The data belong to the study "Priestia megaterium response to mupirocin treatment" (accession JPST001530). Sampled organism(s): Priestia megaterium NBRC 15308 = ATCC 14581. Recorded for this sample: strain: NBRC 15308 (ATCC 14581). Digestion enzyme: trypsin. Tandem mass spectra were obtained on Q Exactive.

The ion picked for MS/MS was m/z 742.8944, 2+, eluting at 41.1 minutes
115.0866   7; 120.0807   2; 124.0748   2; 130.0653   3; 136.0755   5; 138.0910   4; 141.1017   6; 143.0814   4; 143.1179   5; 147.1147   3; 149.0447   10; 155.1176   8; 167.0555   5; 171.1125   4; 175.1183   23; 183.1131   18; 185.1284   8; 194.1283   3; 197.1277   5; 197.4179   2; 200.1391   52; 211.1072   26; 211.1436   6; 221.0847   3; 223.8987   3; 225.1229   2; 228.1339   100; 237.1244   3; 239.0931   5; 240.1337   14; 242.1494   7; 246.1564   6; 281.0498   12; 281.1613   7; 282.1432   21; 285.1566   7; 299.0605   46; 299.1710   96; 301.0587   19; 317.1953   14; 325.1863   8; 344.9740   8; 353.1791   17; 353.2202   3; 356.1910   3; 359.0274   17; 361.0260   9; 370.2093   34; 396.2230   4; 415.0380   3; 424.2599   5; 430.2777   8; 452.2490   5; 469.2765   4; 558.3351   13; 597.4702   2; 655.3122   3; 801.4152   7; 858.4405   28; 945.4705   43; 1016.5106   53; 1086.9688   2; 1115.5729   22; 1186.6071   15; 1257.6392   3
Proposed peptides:
1. NLAAVASGNEQLAAR (confidence 99%)
Modifications: none | Precursor mass error: -0.0 ppm | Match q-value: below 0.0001 | Order taken from the database: N1-L2, N9-E10
Identified fragments: b2 (228.1339); b3 (299.1710); y10 (1016.5106); a2 (200.1391); y9 (945.4705); b4 (370.2093); y8 (858.4405); b2-NH3 (211.1072); y1 (175.1183); y11 (1115.5729); b3-NH3 (282.1432); b4-NH3 (353.1791); y12 (1186.6071); y3 (317.1953); y5 (558.3351); y4 (430.2777); int. LA (185.1284); b3-H2O (281.1613); int. QL (242.1494); int. AA-CO (115.0866); y7 (801.4152); y2 (246.1564); int. AV-CO (143.1179); b5-NH3 (452.2490); int. AV (171.1125); b5 (469.2765); int. AA (143.0814); y13 (1257.6392)